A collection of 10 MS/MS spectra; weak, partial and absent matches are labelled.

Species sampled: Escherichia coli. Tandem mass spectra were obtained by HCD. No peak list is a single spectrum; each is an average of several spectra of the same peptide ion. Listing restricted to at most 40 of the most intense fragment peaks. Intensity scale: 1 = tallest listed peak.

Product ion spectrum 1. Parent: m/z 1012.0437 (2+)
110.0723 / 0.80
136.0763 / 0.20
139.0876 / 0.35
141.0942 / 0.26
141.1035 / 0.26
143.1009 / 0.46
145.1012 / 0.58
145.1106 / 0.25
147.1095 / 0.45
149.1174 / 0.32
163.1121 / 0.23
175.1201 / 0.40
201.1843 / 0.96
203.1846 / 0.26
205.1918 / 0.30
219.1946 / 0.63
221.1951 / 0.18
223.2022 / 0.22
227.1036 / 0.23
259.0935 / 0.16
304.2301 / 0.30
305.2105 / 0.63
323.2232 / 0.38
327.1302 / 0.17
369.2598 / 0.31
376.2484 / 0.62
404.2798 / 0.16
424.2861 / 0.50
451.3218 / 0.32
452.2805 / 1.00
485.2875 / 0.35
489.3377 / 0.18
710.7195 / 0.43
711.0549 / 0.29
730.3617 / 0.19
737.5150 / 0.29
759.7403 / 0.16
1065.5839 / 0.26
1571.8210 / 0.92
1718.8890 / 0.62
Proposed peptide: (+304.21)-FPETFEEVAALPGVGR
Probability: 0.60
Not ruled out: other [0.40]
Annotated peaks: 452.2805 is b1, 1571.8210 is y15, 305.2105 is tag ion, 424.2861 is a1, 175.1201 is y1, 485.2875 is y5

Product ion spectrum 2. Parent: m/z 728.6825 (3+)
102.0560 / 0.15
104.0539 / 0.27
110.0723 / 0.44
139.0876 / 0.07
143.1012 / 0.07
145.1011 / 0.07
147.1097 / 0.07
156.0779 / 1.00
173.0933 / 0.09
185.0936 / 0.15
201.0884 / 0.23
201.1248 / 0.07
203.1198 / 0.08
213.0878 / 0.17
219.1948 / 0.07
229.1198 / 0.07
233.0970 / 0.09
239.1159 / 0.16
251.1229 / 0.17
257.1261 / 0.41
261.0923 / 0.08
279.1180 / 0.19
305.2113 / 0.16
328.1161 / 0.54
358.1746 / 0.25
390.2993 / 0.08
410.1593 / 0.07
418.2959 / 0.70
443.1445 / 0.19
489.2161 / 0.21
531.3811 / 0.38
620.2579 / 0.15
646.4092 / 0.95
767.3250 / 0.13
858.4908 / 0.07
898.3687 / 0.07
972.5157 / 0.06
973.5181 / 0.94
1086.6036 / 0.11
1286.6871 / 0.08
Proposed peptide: (+304.21)-IIDPDDIAEMFMMTTH
Probability: 0.99
Formula: C88[13C]7H150N21[15N]O30S3
Theoretical neutral mass: 2183.0256 Da
Intensity explained: 95%
Annotated peaks: 156.0779 is y1, 646.4092 is b3, 973.5181 is b6, 418.2959 is b1, 328.1161 is DPD internal, 110.0723 is imm(H), 257.1261 is y2, 531.3811 is b2, 104.0539 is imm(M), 358.1746 is y3, 201.0884 is AE internal, 489.2161 is y4, 443.1445 is DPDD internal, 279.1180 is MF internal, 251.1229 is MF-CO internal, 213.0878 is DP internal, 239.1159 is y2-H2O, 305.2113 is tag ion, 185.0936 is DP-CO internal, 620.2579 is y5, 102.0560 is imm(E), 767.3250 is y6, 1086.6036 is b7, 173.0933 is AE-CO internal, 233.0970 is MT internal, 1286.6871 is b9, 390.2993 is a1, 261.0923 is EM internal, 229.1198 is ID internal, 898.3687 is y7, 201.1248 is ID-CO internal, 410.1593 is MFM internal, 858.4908 is b5

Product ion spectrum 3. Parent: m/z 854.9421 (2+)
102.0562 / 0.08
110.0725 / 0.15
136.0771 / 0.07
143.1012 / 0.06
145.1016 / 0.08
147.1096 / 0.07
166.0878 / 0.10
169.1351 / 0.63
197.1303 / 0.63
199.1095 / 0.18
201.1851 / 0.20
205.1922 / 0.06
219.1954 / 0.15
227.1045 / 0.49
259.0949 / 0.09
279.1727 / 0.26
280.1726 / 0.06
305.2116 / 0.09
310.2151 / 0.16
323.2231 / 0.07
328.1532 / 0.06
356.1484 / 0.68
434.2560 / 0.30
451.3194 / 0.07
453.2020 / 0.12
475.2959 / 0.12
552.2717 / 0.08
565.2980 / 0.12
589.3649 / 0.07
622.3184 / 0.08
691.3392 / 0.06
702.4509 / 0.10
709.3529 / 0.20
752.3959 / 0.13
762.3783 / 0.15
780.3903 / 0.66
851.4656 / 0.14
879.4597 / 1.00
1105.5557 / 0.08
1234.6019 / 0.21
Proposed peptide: (+304.21)-EMGSAVPEEPVLF
Probability: 0.99
Formula: C70[13C]7H121N16[15N]O24S
Theoretical neutral mass: 1707.8696 Da
Intensity explained: 85%
Annotated peaks: 879.4597 is b6, 356.1484 is PEE internal, 780.3903 is b5, 169.1351 is VP-CO internal, 197.1303 is VP internal, 227.1045 is PE internal, 434.2560 is b1, 279.1727 is y2, 1234.6019 is b9, 709.3529 is b4, 199.1095 is PE-CO internal, 310.2151 is PVL internal, 762.3783 is b5-H2O, 851.4656 is a6, 752.3959 is a5, 453.2020 is PEEP internal, 475.2959 is y4, 565.2980 is b2, 166.0878 is y1, 259.0949 is EE internal, 305.2116 is tag ion, 552.2717 is PEEPV internal, 102.0562 is imm(E), 622.3184 is b3, 1105.5557 is b8, 280.1726 is y2 isotope, 691.3392 is b4-H2O

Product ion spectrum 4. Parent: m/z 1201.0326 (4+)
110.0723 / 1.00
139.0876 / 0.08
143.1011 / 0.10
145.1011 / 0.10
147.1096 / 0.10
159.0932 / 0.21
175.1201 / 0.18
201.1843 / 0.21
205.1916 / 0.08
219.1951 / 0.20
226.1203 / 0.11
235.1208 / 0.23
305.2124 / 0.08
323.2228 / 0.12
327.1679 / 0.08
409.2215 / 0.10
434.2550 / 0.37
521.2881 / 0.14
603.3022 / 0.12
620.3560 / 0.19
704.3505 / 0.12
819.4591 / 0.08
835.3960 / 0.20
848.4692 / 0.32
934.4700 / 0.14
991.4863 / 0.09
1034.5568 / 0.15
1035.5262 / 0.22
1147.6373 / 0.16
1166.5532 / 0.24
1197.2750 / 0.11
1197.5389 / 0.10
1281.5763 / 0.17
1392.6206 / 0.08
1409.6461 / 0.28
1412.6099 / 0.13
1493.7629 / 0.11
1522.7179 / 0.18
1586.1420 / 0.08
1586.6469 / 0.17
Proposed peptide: (+304.21)-ESVVEWLMTNHPHDC(+57.02)PVC(+57.02)EEGGNC(+57.02)HLQDMTVMTGHSFR
Probability: 0.99
Formula: C194[13C]7H306N59[15N]O65S6
Theoretical neutral mass: 4800.1013 Da
Intensity explained: 76%
Annotated peaks: 110.0723 is imm(H), 434.2550 is b1, 848.4692 is b5, 1409.6461 is y12, 1166.5532 is y10, 235.1208 is HP internal, 1035.5262 is y9, 159.0932 is imm(W), 835.3960 is y7, 620.3560 is b3, 1522.7179 is y13, 175.1201 is y1, 1281.5763 is y11, 1586.6469 is y27++ isotope, 1147.6373 is b7, 1034.5568 is b6, 934.4700 is y8, 521.2881 is b2, 704.3505 is y6, 603.3022 is y5, 1493.7629 is b10, 409.2215 is y3, 305.2124 is tag ion, 1586.1420 is y27++, 1392.6206 is y12-NH3

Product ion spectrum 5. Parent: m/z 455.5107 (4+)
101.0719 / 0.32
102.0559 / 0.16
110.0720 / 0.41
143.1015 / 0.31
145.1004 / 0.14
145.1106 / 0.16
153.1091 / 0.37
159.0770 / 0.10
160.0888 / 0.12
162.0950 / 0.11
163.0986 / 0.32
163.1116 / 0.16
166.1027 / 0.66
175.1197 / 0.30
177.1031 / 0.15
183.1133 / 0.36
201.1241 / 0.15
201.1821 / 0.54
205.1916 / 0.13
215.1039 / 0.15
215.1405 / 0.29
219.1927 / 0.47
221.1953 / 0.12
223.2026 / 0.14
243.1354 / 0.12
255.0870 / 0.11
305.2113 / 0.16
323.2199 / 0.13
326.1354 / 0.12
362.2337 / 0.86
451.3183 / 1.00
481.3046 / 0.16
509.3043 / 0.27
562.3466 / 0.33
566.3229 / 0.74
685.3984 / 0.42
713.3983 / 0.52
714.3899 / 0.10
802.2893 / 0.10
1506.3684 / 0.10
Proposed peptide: (+304.21)-GFGFLEVDAQK(+304.21)
Probability: 0.99
Formula: C70[13C]14H131N19[15N]2O23
Theoretical neutral mass: 1818.0137 Da
Intensity explained: 44%
Annotated peaks: 451.3183 is y1, 362.2337 is b1, 566.3229 is b3, 713.3983 is b4, 685.3984 is a4, 562.3466 is y2-NH3, 101.0719 is imm(Q), 509.3043 is b2, 102.0559 is imm(E), 305.2113 is tag ion, 481.3046 is a2, 714.3899 is b4 isotope

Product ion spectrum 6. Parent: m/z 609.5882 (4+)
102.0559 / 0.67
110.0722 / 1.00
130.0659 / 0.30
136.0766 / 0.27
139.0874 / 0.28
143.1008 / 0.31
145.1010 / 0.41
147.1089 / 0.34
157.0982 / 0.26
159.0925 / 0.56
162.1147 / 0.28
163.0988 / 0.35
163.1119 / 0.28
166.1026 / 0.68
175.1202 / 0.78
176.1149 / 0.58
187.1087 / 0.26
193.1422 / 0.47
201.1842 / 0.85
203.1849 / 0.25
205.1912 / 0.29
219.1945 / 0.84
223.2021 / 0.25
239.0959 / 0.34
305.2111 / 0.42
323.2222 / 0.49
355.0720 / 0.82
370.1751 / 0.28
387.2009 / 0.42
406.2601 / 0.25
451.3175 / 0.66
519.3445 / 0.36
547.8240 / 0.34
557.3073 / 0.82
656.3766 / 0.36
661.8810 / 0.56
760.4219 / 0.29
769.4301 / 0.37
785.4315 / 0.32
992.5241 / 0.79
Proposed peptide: (+304.21)-ANRPHTLIDASGLEVGLPDR
Probability: 0.90
Formula: C98[13C]7H175N32[15N]O33
Theoretical neutral mass: 2434.3235 Da
Intensity explained: 34%
Annotated peaks: 110.0722 is imm(H), 557.3073 is y5, 175.1202 is y1, 102.0559 is imm(E), 661.8810 is b9++, 387.2009 is y3, 305.2111 is tag ion, 769.4301 is b12++, 656.3766 is y6, 547.8240 is b7++, 760.4219 is b12-H2O++, 370.1751 is y3-NH3

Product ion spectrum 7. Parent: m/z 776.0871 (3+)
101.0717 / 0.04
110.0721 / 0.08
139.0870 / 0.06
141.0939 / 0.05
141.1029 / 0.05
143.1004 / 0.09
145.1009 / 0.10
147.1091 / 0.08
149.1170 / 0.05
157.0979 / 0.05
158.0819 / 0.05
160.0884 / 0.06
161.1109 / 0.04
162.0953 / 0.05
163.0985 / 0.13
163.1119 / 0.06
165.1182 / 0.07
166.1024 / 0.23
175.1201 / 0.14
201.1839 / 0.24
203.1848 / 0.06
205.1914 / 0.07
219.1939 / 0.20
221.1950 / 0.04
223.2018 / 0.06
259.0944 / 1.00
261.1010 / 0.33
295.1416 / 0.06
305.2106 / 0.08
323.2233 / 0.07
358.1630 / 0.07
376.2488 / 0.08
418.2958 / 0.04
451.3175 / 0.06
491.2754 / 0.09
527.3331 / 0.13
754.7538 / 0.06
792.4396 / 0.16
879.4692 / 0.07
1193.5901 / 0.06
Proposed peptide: (+304.21)-ADGAMDAGNM(+15.99)LK(+304.21)PALAR
Probability: 0.50
Not ruled out: (+304.21)-ADGAM(+15.99)DAGNMLK(+304.21)PALAR [0.40]
Localization is not certain.
Annotated peaks (best match): 175.1201 is y1, 527.3331 is y5, 491.2754 is b2, 305.2106 is tag ion, 376.2488 is b1, 754.7538 is prec-CH4SO+++

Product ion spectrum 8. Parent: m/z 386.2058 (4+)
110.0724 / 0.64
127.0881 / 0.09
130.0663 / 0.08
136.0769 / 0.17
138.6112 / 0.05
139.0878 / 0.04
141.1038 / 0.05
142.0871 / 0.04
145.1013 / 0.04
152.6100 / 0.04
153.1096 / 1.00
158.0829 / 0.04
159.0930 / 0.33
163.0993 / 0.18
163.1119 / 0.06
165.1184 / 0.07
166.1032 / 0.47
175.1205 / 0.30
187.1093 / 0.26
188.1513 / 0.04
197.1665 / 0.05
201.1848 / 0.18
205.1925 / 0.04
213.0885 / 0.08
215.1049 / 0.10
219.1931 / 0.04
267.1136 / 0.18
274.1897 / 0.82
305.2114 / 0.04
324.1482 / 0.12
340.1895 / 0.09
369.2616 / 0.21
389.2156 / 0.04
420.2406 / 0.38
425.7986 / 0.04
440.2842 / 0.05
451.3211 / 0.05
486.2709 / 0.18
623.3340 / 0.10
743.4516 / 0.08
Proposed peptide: (+304.21)-DVDVWHPDVR
Probability: 0.99
Formula: C62[13C]7H104N19[15N]O20
Theoretical neutral mass: 1540.7941 Da
Intensity explained: 49%
Annotated peaks: 274.1897 is y2, 110.0724 is imm(H), 420.2406 is b1, 159.0930 is imm(W), 175.1205 is y1, 187.1093 is VD-CO internal, 486.2709 is y4, 324.1482 is WH internal, 623.3340 is y5, 215.1049 is VD internal, 213.0885 is PD internal, 389.2156 is y3, 305.2114 is tag ion

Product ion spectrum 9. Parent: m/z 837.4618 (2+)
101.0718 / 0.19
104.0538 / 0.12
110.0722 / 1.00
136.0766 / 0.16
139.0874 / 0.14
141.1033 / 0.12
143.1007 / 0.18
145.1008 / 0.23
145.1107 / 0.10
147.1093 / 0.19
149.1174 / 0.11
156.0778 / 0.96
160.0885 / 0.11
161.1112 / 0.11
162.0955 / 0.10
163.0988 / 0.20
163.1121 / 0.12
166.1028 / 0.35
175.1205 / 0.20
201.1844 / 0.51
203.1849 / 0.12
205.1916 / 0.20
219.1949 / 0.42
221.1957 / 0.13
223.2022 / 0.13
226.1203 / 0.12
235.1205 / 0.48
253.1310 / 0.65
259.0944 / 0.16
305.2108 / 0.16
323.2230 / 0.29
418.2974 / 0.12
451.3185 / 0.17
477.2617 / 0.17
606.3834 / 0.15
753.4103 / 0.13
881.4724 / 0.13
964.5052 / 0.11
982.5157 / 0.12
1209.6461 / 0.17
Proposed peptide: (+304.21)-GDYLGATVQVIPH
Probability: 0.99
Formula: C69[13C]7H120N19[15N]O22
Theoretical neutral mass: 1672.9091 Da
Intensity explained: 47%
Annotated peaks: 110.0722 is imm(H), 156.0778 is y1, 253.1310 is y2, 235.1205 is y2-H2O, 101.0718 is imm(Q), 477.2617 is b2, 1209.6461 is b9, 136.0766 is imm(Y), 305.2108 is tag ion, 753.4103 is b4, 881.4724 is b6, 982.5157 is b7, 964.5052 is b7-H2O

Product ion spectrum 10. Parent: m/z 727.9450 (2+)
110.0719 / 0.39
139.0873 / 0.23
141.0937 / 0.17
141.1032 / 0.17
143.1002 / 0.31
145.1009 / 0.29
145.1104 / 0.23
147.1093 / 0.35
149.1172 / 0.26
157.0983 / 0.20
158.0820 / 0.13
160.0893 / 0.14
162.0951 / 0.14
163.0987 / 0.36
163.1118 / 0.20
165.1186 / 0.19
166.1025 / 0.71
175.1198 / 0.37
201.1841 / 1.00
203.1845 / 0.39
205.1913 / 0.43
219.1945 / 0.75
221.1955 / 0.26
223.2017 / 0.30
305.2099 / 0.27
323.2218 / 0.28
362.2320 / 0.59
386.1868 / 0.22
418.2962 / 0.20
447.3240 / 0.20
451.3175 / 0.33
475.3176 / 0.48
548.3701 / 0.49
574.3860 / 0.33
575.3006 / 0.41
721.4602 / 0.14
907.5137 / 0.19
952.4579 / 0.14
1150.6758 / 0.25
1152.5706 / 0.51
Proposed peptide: (+304.21)-GIVFGEPK(+304.21)
Probability: 0.99
Formula: C54[13C]14H111N15[15N]2O17
Theoretical neutral mass: 1453.8754 Da
Intensity explained: 23%
Annotated peaks: 362.2320 is b1, 548.3701 is y2, 475.3176 is b2, 574.3860 is b3, 451.3175 is y1, 305.2099 is tag ion, 447.3240 is a2, 907.5137 is b6, 721.4602 is b4